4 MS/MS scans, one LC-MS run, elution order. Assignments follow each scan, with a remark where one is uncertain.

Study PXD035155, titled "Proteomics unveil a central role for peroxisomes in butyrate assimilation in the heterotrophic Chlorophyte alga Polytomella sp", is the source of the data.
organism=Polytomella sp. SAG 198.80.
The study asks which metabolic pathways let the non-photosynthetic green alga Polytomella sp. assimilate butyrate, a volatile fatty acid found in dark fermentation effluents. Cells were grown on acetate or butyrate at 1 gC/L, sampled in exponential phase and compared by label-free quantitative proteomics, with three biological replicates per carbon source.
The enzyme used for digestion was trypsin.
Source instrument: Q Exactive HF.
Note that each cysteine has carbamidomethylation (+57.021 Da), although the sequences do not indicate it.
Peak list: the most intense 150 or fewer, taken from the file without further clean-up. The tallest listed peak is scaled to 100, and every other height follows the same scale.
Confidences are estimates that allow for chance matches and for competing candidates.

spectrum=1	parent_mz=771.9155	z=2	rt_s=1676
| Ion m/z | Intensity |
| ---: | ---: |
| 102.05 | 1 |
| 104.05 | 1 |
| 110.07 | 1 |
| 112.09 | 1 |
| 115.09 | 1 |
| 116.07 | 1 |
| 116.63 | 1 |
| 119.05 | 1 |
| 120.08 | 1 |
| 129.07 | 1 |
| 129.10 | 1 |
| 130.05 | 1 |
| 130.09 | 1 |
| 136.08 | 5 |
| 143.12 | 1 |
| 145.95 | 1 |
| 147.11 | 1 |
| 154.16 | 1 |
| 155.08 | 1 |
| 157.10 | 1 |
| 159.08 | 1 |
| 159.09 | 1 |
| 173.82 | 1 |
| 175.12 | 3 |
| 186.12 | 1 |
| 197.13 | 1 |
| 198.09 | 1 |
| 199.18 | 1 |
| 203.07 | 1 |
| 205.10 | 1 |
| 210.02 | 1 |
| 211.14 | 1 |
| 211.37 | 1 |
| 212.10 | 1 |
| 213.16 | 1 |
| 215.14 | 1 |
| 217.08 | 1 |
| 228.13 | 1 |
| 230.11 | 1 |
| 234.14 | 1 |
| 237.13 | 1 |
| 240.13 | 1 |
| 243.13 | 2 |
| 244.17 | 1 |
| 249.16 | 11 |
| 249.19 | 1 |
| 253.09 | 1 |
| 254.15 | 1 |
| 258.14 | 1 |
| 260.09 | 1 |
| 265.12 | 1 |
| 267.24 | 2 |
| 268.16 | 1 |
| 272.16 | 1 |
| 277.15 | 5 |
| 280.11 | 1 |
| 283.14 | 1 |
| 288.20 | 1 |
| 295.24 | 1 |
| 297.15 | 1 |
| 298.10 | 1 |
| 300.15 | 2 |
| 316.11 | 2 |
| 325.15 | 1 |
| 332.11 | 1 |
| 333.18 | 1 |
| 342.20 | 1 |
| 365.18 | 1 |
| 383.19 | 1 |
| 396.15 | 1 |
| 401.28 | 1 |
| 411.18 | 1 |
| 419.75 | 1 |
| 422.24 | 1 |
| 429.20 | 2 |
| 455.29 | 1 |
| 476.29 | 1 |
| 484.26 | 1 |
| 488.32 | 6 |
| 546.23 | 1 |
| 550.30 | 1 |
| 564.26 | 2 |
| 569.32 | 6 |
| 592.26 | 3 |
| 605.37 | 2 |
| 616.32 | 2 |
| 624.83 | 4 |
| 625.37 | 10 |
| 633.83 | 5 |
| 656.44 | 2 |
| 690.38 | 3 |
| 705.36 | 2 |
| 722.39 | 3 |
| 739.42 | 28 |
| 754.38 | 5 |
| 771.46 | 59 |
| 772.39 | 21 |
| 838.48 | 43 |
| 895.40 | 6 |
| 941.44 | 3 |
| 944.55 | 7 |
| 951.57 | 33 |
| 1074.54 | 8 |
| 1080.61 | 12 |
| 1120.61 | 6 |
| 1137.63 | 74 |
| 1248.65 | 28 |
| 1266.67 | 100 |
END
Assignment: no reliable match
Neutral mass: 1541.816 Da

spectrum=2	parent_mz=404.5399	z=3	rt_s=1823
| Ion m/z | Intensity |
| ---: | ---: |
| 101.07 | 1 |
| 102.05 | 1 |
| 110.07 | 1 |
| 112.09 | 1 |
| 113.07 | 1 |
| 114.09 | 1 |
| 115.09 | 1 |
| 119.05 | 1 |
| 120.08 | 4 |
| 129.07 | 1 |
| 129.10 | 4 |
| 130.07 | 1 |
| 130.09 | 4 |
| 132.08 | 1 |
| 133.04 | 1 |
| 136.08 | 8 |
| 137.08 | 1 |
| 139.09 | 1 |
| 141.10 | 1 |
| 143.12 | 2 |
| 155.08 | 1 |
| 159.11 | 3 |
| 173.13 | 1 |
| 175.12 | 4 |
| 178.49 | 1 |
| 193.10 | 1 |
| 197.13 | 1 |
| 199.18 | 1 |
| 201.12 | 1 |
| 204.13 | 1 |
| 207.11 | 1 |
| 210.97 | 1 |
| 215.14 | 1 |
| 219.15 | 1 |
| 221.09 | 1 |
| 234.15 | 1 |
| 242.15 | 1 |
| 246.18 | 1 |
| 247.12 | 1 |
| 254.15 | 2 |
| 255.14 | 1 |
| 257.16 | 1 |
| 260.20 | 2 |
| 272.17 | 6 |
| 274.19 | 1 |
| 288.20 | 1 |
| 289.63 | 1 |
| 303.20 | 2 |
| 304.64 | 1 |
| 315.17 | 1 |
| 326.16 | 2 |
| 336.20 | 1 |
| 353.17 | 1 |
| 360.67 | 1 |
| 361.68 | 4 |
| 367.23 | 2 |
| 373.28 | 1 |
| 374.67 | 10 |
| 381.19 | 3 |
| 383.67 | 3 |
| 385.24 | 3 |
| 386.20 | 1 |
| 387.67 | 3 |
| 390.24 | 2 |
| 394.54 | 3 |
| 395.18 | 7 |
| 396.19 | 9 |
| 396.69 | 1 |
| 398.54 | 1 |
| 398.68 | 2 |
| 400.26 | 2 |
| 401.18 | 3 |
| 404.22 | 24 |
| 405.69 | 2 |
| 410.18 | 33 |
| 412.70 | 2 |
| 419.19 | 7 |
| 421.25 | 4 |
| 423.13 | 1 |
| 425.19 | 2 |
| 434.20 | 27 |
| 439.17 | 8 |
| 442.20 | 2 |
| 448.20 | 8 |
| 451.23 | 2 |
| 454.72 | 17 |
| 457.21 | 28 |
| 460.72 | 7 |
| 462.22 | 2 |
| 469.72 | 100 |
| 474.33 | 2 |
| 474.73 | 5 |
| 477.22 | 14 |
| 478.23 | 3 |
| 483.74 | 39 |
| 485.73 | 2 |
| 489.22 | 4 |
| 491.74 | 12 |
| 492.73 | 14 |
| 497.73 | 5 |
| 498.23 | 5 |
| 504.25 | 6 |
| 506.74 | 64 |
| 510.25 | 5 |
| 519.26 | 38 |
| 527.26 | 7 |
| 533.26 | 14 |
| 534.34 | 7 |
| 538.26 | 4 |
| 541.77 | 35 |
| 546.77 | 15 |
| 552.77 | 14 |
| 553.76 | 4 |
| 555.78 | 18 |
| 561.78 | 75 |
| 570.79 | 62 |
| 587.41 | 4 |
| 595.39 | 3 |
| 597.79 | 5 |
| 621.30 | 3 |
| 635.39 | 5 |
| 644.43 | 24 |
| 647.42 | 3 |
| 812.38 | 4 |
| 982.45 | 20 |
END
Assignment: unassigned
Neutral mass: 1210.598 Da

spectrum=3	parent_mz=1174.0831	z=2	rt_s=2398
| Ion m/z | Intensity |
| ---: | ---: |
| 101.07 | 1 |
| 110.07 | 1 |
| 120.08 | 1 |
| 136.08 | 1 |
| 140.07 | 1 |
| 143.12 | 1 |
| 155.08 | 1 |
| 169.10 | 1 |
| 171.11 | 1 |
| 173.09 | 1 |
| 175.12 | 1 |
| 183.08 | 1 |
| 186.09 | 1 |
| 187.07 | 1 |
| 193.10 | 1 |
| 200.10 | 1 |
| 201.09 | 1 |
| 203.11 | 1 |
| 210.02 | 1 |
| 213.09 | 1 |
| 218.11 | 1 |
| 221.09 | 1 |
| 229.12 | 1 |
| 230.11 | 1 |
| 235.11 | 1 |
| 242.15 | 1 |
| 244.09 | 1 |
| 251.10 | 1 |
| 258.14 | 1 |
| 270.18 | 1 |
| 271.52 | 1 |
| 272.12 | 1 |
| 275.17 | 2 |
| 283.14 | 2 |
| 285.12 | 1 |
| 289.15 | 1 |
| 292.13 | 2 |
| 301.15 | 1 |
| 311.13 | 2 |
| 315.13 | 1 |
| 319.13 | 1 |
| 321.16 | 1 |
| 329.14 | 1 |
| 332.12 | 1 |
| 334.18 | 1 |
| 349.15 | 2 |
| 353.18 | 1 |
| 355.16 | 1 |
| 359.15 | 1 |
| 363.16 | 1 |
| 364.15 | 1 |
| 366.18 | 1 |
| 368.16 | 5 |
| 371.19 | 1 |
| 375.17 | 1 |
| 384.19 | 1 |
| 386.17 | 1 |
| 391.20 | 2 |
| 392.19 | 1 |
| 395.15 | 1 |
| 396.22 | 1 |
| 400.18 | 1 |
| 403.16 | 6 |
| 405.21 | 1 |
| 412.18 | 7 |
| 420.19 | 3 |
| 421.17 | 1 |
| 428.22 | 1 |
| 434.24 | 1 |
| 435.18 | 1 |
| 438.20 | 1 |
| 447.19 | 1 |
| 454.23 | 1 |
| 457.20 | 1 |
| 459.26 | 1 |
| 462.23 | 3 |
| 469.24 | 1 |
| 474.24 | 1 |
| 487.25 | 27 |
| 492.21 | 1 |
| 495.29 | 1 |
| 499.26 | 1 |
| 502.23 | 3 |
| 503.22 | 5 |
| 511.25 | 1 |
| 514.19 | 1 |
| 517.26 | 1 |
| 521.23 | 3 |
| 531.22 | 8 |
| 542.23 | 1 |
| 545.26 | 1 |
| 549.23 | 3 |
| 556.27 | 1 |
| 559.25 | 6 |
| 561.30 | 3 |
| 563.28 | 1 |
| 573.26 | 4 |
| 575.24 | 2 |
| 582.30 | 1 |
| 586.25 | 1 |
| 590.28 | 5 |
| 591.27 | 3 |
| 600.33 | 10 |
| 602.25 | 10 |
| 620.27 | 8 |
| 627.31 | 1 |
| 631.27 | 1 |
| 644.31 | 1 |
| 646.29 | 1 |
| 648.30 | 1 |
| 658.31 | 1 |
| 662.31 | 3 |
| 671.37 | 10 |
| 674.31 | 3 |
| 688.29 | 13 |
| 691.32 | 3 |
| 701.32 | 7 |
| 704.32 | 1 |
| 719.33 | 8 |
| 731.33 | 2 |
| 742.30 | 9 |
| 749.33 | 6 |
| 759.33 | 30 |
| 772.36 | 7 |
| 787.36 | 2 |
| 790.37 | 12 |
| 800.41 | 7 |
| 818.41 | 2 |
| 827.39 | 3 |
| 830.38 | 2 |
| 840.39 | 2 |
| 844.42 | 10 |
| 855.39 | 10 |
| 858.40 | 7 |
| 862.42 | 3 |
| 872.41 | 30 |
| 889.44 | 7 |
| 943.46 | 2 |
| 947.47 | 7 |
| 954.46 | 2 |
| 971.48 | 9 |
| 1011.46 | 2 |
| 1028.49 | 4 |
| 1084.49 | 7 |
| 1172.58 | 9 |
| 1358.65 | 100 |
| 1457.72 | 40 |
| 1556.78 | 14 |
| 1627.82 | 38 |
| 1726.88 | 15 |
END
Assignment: none found
Neutral mass: 2346.152 Da

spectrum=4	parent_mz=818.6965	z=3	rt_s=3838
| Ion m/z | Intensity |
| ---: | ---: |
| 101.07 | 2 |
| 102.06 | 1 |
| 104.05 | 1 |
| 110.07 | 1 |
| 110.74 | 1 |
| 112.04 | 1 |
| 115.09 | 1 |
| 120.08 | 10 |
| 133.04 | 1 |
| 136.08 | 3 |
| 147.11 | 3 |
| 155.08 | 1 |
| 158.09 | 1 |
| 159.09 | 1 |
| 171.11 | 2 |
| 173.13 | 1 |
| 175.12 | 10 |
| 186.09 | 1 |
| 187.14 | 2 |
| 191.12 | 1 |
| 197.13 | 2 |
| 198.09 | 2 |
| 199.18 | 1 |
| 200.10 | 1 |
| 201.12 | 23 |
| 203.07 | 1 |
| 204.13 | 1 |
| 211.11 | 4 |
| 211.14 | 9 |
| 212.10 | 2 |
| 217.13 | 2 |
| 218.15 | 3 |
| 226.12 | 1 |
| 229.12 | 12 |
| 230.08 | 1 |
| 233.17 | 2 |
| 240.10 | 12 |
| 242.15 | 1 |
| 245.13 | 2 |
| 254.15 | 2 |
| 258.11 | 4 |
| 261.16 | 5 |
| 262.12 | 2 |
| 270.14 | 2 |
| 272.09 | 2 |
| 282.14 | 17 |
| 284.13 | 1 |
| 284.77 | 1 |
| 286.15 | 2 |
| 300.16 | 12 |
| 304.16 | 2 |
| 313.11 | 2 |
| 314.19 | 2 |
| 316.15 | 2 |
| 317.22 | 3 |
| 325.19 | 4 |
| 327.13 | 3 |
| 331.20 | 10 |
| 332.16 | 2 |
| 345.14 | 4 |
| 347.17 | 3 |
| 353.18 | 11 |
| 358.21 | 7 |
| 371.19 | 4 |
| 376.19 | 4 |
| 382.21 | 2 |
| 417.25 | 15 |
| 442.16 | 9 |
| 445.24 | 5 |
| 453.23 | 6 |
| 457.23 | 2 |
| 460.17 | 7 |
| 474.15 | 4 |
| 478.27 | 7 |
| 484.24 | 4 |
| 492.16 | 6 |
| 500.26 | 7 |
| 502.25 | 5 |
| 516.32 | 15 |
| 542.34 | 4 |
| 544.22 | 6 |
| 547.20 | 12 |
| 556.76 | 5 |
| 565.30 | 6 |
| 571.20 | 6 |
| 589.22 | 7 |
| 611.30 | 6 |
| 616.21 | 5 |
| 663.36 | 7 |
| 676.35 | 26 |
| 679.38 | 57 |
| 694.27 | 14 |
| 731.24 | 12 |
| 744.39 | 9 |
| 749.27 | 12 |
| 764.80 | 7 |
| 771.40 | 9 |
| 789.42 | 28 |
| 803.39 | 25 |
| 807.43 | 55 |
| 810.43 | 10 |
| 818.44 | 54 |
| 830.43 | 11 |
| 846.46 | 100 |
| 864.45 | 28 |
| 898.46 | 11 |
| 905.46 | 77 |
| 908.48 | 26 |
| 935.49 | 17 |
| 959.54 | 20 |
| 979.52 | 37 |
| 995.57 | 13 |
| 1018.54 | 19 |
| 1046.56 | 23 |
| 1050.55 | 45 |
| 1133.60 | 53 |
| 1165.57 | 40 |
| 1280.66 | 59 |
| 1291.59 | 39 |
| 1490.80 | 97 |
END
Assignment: unidentified
Neutral mass: 2453.068 Da